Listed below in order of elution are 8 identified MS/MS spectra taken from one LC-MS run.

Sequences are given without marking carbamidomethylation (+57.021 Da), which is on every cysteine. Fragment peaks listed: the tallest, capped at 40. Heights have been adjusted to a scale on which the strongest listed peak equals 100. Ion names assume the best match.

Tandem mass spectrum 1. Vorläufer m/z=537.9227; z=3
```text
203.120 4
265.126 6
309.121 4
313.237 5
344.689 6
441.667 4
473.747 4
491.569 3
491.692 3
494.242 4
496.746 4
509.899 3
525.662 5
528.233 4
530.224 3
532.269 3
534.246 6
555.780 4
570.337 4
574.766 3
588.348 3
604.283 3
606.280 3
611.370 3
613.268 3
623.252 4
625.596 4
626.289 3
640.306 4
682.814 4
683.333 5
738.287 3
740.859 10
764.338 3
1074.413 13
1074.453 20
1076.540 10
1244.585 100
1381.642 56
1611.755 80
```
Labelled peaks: 344.689 = y5++; 1244.585 = y10; 1381.642 = y11 +H; 740.859 = y12++ +V; 494.242 = y12+++; 682.814 = y11-NH3++; 203.120 = a2; 1611.755 = precursor
Peptide call: MVHPDSQELDRER
Assignment confidence: high, 85%
Other possibilities: nothing close

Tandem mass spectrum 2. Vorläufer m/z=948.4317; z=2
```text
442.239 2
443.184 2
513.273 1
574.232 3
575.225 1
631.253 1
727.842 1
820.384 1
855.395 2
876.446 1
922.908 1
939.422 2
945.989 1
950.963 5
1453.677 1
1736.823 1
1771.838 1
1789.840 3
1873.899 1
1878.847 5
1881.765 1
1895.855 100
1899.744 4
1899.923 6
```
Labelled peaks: 442.239 = y4; 513.273 = y5 +A; 876.446 = y8 +YSL; 1453.677 = y13; 855.395 = y16++ +AGQ; 443.184 = b5; 574.232 = b6 +M; 631.253 = b7 +G; 939.422 = precursor-H2O++; 1895.855 = precursor
Peptide call: DAAGQMGPYEYSLAHTGK
Assignment confidence: high, 90%
Other possibilities: nothing close

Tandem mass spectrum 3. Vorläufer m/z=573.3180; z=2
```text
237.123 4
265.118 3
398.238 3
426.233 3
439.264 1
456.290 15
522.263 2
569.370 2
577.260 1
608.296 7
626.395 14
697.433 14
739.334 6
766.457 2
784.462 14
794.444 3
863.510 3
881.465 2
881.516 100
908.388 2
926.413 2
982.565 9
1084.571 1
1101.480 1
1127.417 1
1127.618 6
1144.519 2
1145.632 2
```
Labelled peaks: 456.290 = y4; 569.370 = y5 +L; 626.395 = y6 +G; 697.433 = y7 +A; 784.462 = y8 +S; 881.516 = y9 +P; 982.565 = y10 +T; 265.118 = b2 +YT; 577.260 = b6; 439.264 = y4-NH3; 766.457 = y8-H2O; 863.510 = y9-H2O; 237.123 = a2; 1145.632 = precursor; 426.233 = int. PSAGL
Peptide call: YTPSAGLPALR
Assignment confidence: very high, 99%
Other possibilities: nothing close

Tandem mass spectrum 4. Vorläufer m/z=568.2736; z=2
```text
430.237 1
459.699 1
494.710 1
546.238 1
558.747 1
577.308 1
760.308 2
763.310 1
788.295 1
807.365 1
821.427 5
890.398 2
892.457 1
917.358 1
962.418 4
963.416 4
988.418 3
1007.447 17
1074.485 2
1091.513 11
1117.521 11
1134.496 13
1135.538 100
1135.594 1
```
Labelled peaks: 430.237 = y4; 577.308 = y5 +F; 821.427 = y7 +PF; 892.457 = y8 +A; 890.398 = b8; 1135.538 = precursor
Peptide call: QDAPFFPSAR
Assignment confidence: high, 90%
Other possibilities: nothing close

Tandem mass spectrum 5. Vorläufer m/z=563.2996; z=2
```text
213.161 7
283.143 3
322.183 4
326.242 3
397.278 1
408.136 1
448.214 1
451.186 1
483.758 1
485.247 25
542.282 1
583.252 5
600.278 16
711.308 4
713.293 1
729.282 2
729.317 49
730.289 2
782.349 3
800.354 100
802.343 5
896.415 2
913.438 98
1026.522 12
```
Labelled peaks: 322.183 = y2 +FR; 485.247 = y3 +Y; 600.278 = y4 +D; 729.317 = y5 +E; 800.354 = y6 +A; 913.438 = y7 +L; 1026.522 = y8 +L; 213.161 = b2 +VL; 326.242 = b3 +L; 397.278 = b4 +A; 583.252 = y4-NH3; 711.308 = y5-H2O; 782.349 = y6-H2O; 896.415 = y7-NH3; 448.214 = y7-H2O++; 408.136 = int. EDY
Peptide call: VLLAEDYFR
Assignment confidence: very high, 99%
Other possibilities: nothing close

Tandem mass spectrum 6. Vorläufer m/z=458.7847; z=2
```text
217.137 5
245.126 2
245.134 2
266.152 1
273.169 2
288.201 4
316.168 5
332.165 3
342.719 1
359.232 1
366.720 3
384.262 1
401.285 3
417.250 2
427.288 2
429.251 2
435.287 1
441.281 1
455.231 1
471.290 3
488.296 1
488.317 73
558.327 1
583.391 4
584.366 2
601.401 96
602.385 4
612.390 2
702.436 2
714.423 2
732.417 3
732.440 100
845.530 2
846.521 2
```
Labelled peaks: 288.201 = y2 +LR; 401.285 = y3 +L; 488.317 = y4 +S; 601.401 = y5 +L; 732.440 = y6 +M; 366.720 = y6++; 845.530 = y7 +L; 316.168 = b3 +ALM; 429.251 = b4 +L; 384.262 = y3-NH3; 471.290 = y4-NH3; 583.391 = y5-H2O; 714.423 = y6-H2O; 332.165 = int. MLS; 427.288 = int. LSLL
Peptide call: ALMLSLLR
Assignment confidence: very high, 99%
Other possibilities: nothing close

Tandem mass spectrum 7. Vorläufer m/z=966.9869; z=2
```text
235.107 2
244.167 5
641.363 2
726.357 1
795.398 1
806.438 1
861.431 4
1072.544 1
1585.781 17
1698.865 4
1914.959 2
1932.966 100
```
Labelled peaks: 244.167 = y2 +PK; 861.431 = y7; 1585.781 = y13; 1698.865 = y14 +L; 235.107 = b2 +SF; 806.438 = b7; 1072.544 = b9 +EH; 641.363 = b6-H2O; 1932.966 = precursor
Peptide call: SFLPTIFEHPYEIDPK
Assignment confidence: high, 90%
Other possibilities: nothing close

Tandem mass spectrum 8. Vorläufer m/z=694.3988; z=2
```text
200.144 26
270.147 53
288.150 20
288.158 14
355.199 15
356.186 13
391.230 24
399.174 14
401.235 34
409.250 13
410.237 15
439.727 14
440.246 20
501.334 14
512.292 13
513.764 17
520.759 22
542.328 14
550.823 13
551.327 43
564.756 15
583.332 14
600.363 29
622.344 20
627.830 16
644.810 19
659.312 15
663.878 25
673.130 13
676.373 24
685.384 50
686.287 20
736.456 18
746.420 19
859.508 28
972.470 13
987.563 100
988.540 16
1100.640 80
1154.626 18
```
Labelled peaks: 501.334 = y5; 746.420 = y7 +NM; 859.508 = y8 +L; 987.563 = y10 +GA; 1100.640 = y11 +L; 550.823 = y11++; 600.363 = y12++ +V; 288.158 = b3 +TSV; 401.235 = b4 +L; 270.147 = b3-H2O; 440.246 = b5-H2O; 685.384 = precursor-H2O++
Peptide call: TSVLGALNMLGLAK
Assignment confidence: high, 90%
Other possibilities: nothing close

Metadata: Sample from Akkermansia muciniphila ATCC BAA-835. Recorded for this sample: strain: ATCC BAA-835; treatment: monoculture; medium: BHI base medium; material: cell pellet; time: 24 h. Proteins were cut into peptides with trypsin. The instrument in this experiment was timsTOF Pro.